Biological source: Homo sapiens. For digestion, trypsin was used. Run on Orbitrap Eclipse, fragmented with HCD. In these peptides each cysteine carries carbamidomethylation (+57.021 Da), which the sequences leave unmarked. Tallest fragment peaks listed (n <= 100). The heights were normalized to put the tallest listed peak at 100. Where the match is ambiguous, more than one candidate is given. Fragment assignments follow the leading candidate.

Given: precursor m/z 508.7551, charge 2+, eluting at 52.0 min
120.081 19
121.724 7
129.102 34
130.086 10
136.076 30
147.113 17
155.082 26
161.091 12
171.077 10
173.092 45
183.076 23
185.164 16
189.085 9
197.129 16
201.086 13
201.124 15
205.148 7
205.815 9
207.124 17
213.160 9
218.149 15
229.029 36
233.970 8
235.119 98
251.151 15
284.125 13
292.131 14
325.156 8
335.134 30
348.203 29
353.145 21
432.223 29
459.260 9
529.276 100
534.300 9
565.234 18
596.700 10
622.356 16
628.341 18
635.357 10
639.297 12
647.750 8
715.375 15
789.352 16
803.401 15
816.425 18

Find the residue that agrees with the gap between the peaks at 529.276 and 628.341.
The interval measures 99.065 and matches valine (V), residue mass 99.068.

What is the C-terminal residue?
Residue: tyrosine (Y).

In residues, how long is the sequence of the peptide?
Its length is 9 residues.

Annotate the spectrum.
- 432.22: y(3) +HIY
- 529.28: y(4) +P
- 628.34: y(5) +V
- 715.38: y(6) +S
- 816.43: y(7) +T
- 201.09: b(2) +EA
- 183.08: b(2)-H2O
- 284.13: b(3)-H2O
- 173.09: a(2)
- 348.20: PHI internal
- 136.08: Y immonium

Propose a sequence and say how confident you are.
EATSVPHIY (firm)